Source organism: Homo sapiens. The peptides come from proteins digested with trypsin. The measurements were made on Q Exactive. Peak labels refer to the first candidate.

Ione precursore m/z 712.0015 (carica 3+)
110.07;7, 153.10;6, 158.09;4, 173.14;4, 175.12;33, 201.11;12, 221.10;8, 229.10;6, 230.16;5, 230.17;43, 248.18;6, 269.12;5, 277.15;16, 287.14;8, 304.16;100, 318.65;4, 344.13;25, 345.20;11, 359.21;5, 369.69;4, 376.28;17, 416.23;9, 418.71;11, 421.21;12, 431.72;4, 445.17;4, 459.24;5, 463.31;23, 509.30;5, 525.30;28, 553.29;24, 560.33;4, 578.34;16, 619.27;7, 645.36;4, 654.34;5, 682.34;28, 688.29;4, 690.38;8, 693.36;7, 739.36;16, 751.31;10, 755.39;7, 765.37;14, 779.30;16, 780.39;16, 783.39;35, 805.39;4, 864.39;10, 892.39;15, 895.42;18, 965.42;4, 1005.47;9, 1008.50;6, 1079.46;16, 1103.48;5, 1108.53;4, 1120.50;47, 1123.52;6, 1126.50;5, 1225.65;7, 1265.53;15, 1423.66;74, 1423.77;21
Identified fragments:
imm(H)	110.07
internal-PM-CO	201.11
internal-PM	229.10
whole tag	230.17
b3++	277.15
internal-PMD	344.13
b1	359.21
y1	376.28
b2	416.23
b6-H2O++	431.72
internal-TPMD	445.17
y2	463.31
a3	525.30
b3	553.29
y3-H2O	560.33
y3	578.34
y9-NH3++	619.27
a4	654.34
b4	682.34
y4	693.36
a5	755.39
b5-H2O	765.37
y5	780.39
b5	783.39
y6	895.42
y7	1008.50
y8	1123.52
b8	1126.50
Best hit: [TMT6plex]-EGHETPMDIDSDDSK[TMT6plex] (fairly high)
Molecular formula: C82[13C]8H142N20[15N]2O35S
Theoretical neutral mass: 2132.9938 Da
Matched intensity: 43%
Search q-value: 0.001
Protein: E3 ubiquitin-protein ligase DTX3L (DTX3L, Q8TDB6)
Location: 522-536
Protein's organism: Homo sapiens
Neutral mass: 2132.983 Da